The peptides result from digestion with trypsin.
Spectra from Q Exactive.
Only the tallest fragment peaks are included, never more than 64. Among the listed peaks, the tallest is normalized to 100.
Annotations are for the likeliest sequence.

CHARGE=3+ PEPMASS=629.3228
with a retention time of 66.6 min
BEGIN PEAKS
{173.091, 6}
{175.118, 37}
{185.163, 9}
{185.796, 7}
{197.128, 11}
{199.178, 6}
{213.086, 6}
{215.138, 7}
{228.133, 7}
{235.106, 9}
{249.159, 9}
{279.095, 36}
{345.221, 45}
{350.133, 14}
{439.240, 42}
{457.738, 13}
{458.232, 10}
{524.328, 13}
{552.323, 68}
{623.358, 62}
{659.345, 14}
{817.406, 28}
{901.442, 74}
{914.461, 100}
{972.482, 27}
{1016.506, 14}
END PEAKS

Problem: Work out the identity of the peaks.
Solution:
* 175.118 = y1
* 345.221 = y3
* 659.345 = y6
* 817.406 = y8
* 914.461 = y9
* 457.738 = y9++
* 439.240 = b4
* 552.323 = b5
* 623.358 = b6
* 901.442 = b8
* 972.482 = b9
* 524.328 = a5
* 228.133 = internal NI
* 235.106 = internal AY
* 279.095 = internal YD
* 350.133 = internal AYD

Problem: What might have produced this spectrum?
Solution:
1. RAPNIAYDAPGTQADGLR (high)

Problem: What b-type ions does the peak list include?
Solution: b4, b5, b6, b8 and b9.